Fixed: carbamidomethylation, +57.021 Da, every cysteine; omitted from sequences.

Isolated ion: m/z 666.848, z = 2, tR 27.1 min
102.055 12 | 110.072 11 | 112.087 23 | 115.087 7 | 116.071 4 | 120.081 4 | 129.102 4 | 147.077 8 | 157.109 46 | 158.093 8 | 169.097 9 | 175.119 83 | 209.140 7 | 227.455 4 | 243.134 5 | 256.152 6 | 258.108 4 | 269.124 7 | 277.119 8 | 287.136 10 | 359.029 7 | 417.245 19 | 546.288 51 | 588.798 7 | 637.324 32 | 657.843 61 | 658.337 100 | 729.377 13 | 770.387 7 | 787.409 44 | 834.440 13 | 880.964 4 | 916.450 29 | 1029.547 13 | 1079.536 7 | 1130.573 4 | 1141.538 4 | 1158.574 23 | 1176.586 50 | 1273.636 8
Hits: {"IDRFEGTPLER": "good, 90%"}
Modifications: none
Elemental formula: C58H93N17O19
Monoisotopic mass: 1331.6834 Da
Backbone bonds with an ion: 3 of 10
Protein match: Mutator mutT protein (mutT, Q1D5H7)
Protein's organism: Myxococcus xanthus
Order not shown by the fragments: I1-P8
Fragment matches: 175.119 -> y1; 417.245 -> y3; 916.450 -> b8; 1029.547 -> b9; 1158.574 -> b10; 157.109 -> y1-H2O; 158.093 -> y1-NH3; 287.136 -> y2-NH3; 1141.538 -> b10-NH3; 657.843 -> prec-H2O²⁺; 658.337 -> prec-NH3²⁺; 243.134 -> internal-LE; 277.119 -> internal-FE; 102.055 -> Imm-E; 112.087 -> Imm-R-NH3; 120.081 -> Imm-F

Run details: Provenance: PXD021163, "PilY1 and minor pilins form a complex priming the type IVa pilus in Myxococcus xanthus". Derived from Myxococcus xanthus DK 1622. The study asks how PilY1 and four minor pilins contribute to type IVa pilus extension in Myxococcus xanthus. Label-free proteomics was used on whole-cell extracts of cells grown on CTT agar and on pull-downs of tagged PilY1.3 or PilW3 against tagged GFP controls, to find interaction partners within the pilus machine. The sample: strain: DK1622 derivative. Proteins were cut into peptides with trypsin. The instrument used was Q Exactive.